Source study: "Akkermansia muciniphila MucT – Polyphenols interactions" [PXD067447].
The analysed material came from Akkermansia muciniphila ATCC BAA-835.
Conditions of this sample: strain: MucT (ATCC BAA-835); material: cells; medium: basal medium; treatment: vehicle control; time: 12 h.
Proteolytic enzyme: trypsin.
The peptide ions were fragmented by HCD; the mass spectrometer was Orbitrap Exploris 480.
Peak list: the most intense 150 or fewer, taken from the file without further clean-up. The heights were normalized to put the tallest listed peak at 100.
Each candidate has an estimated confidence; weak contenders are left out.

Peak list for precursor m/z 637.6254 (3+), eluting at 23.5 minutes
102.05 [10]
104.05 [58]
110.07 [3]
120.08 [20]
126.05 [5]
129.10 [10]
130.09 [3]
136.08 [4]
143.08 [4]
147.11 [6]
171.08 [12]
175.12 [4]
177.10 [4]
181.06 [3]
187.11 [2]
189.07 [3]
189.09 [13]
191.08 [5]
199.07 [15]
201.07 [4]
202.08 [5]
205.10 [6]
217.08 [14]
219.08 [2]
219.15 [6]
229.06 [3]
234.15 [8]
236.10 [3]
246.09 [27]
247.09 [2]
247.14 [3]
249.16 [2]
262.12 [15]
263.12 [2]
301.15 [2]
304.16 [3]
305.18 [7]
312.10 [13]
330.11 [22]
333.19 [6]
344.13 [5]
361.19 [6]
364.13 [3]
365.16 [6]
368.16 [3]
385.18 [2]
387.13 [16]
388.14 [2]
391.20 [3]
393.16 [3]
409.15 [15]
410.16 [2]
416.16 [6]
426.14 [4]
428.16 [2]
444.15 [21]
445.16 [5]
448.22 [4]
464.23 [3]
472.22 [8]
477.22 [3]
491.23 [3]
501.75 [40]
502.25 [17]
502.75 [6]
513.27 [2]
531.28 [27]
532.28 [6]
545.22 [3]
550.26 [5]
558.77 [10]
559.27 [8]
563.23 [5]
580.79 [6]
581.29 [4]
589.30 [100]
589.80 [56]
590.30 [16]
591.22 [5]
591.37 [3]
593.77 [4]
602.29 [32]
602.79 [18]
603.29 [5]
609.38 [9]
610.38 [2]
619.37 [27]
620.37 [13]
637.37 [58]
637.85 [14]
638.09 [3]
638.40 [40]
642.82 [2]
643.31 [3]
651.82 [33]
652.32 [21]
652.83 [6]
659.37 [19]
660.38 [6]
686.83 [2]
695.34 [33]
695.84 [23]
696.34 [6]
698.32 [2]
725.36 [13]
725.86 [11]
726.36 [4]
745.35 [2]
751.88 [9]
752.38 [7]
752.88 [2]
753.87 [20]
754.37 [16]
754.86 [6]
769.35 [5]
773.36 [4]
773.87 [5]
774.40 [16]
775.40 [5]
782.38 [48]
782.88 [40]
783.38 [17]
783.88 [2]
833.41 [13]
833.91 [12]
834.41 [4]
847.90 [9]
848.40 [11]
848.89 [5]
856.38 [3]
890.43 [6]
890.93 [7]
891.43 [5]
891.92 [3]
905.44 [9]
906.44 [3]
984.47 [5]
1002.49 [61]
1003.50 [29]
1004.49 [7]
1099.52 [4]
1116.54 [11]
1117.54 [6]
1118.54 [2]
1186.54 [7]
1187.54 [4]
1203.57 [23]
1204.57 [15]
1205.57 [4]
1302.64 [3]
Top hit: ESMGGFVSNPMDKPEASK (99%)
Formula: C80H127N21O29S2 | Precursor error: -0.3 ppm | Share of listed intensity explained: 62% | Bond coverage: 15 of 17 | Protein: Hyalurononglucosaminidase (Amuc_0052, B2ULA9) | Protein positions: 365-382 | Species: Akkermansia muciniphila
Labelled peaks:
102.05 → a(1)
104.05 → imm M
120.08 → imm F
129.10 → y(1)-H2O
130.09 → y(1)-NH3
147.11 → y(1)
177.10 → GF-CO internal
187.11 → VS internal
189.07 → MG internal
189.09 → a(2)
191.08 → SM-CO internal
199.07 → b(2)-H2O
201.07 → SM-H2O internal
202.08 → SN internal
205.10 → GF internal
217.08 → b(2)
219.08 → SM internal
219.15 → FV-CO internal
234.15 → y(2)
246.09 → MGG internal
247.09 → MGG internal isotope
247.14 → FV internal
262.12 → GGF internal
263.12 → GGF internal isotope
301.15 → VSN internal
304.16 → GFV internal
305.18 → y(3)
330.11 → b(3)-H2O
344.13 → PMD internal
361.19 → GGFV internal
387.13 → b(4)-H2O
388.14 → b(4)-H2O isotope
391.20 → GFVS internal
393.16 → MGGF internal
444.15 → b(5)-H2O
445.16 → b(5)-H2O isotope
448.22 → FVSN internal
472.22 → PMDK internal
501.75 → y(9)++
502.25 → y(9)++ isotope
502.75 → y(9)++ 2nd isotope
513.27 → y(5)-H2O
531.28 → y(5)
532.28 → y(5) isotope
550.26 → y(10)-NH3++
558.77 → y(10)++
559.27 → y(10)++ isotope
591.22 → b(6)-H2O
593.77 → y(11)-NH3++
602.29 → y(11)++
602.79 → y(11)++ isotope
603.29 → y(11)++ 2nd isotope
642.82 → y(12)-H2O++
643.31 → y(12)-NH3++
651.82 → y(12)++
652.32 → y(12)++ isotope
652.83 → y(12)++ 2nd isotope
659.37 → y(6)
660.38 → y(6) isotope
698.32 → PMDKPE internal
725.36 → y(13)++
725.86 → y(13)++ isotope
726.36 → y(13)++ 2nd isotope
745.35 → y(14)-NH3++
753.87 → y(14)++
754.37 → y(14)++ isotope
754.86 → y(14)++ 2nd isotope
774.40 → y(7)
775.40 → y(7) isotope
782.38 → y(15)++
782.88 → y(15)++ isotope
783.38 → y(15)++ 2nd isotope
783.88 → y(15)++ 3rd isotope
847.90 → y(16)++
848.40 → y(16)++ isotope
905.44 → y(8)
906.44 → y(8) isotope
984.47 → y(9)-H2O
1002.49 → y(9)
1003.50 → y(9) isotope
1004.49 → y(9) 2nd isotope
1099.52 → y(10)-NH3
1116.54 → y(10)
1117.54 → y(10) isotope
1118.54 → y(10) 2nd isotope
1186.54 → y(11)-NH3
1187.54 → y(11)-NH3 isotope
1203.57 → y(11)
1204.57 → y(11) isotope
1205.57 → y(11) 2nd isotope
1302.64 → y(12)